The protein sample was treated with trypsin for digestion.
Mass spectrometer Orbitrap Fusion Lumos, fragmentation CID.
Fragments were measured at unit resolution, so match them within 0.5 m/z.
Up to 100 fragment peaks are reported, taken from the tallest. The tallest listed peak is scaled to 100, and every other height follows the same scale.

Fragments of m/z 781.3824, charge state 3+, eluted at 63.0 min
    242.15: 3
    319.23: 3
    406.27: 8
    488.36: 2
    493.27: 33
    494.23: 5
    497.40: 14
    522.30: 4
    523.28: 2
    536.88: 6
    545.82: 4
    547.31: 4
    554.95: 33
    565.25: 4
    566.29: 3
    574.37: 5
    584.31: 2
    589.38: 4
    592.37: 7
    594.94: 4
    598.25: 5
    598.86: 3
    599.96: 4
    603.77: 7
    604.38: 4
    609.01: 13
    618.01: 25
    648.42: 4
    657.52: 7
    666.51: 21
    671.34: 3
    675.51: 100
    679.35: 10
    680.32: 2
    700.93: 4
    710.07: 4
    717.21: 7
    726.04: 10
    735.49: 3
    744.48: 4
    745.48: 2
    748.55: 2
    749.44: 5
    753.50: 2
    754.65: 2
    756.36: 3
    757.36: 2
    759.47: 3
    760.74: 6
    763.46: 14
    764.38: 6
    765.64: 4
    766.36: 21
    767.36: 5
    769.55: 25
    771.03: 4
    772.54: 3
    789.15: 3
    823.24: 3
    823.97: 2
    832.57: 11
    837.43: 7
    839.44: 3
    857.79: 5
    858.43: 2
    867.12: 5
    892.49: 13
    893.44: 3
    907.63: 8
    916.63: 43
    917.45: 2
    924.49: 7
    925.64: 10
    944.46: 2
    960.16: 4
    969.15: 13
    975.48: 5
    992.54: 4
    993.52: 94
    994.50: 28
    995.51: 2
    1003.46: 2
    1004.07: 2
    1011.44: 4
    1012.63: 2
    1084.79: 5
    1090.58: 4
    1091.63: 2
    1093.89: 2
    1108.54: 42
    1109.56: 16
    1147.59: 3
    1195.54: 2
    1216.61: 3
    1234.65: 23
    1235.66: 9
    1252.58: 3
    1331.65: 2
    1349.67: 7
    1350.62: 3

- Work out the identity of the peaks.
  y15++ 675.51, b6 993.52, b16-H2O++ 916.63, y12 1108.54, y12++ 554.95, y5 493.27, b6 13C 994.50, y14-H2O++ or b9++ 618.01, b9 1234.65, b10++ or y15-H2O++ 666.51, y8 766.36, y12 13C 1109.56, y11-H2O++ or b6++ 497.40, b5 892.49, b17++ 969.15, b14++ 832.57, y16++ 726.04, y7 679.35, b16++ 925.64, b9 13C 1235.66, y4 406.27, y9 837.43, y6 592.37, y10 924.49, y15 1349.67, y8 13C 767.36, b6-H2O 975.48, y5 13C 494.23, b2 547.31, b7 1090.58, b3 648.42, y11 1011.44, b8 1147.59, y15 13C 1350.62, b9-H2O 1216.61, y3 319.23, b5 13C 893.44, b4-H2O 759.47, y14 1252.58, b7 13C 1091.63, y13 1195.54, y7 13C 680.32, b10 1331.65

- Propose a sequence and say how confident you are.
  (tmtpro)-LETEDTPGSPSSASSVSSGSR
Conf.: 99%

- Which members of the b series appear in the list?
  b2, b3, b5, b6, b7, b8, b9, b10, b14, b16 and b17.

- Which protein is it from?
  Lamin B2 (Lmnb2, D3ZLC1), residues 439 to 459.

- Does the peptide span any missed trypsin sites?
  Count: 0.